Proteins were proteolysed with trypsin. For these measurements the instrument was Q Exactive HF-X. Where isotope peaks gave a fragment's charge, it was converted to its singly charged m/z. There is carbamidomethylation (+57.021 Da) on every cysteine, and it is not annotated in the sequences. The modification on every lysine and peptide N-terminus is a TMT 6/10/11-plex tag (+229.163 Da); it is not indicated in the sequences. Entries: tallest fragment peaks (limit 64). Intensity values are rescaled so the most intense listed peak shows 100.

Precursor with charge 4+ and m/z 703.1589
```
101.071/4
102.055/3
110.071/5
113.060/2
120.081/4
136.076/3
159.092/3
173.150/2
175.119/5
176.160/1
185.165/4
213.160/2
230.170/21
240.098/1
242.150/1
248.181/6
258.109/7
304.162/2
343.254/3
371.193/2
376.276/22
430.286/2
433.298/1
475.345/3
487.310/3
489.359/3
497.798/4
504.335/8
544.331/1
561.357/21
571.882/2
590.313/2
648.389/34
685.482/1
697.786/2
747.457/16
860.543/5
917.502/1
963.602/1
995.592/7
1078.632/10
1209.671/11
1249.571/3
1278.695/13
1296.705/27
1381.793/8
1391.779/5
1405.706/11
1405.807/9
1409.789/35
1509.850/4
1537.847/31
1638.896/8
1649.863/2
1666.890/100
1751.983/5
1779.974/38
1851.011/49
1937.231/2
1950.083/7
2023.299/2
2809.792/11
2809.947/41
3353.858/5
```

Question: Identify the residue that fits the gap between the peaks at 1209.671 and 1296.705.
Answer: Observed 87.034, residue mass 87.032, matched to serine (S).

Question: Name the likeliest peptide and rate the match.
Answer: YVNKDMSIQELAVLVSGQK
ID confidence: 0.99
Close rivals: nothing close

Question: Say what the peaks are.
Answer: 376.276 -> y1; 504.335 -> y2; 561.357 -> y3; 648.389 -> y4; 747.457 -> y5; 860.543 -> y6; 963.602 -> b4; 1078.632 -> b5; 1209.671 -> b6; 1296.705 -> b7; 1409.789 -> b8; 1537.847 -> b9; 1666.890 -> b10; 1779.974 -> b11; 1851.011 -> b12; 1950.083 -> b13; 487.310 -> y2-17; 544.331 -> y3-17; 1278.695 -> b7-18; 1391.779 -> b8-18; 1649.863 -> b10-17; 917.502 -> b12-17(2+); 1381.793 -> a8; 1509.850 -> a9; 1638.896 -> a10; 1751.983 -> a11; 185.165 -> internal VL-28; 213.160 -> internal VL; 240.098 -> internal QE-18; 242.150 -> internal IQ; 258.109 -> internal QE; 371.193 -> internal IQE; 101.071 -> imm(Q); 102.055 -> imm(E); 136.076 -> imm(Y); 230.170 -> cleaved tag

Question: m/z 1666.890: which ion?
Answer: That peak, m/z 1666.890, is b10: the first 10 residues (YVNKDMSIQE), charge 1+.

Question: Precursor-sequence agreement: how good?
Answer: From the calculated m/z, 703.1580, an error of +1.3 ppm follows.

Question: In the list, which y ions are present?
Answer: y1, y2, y3, y4, y5 and y6.

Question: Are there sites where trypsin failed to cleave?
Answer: 1: after K4.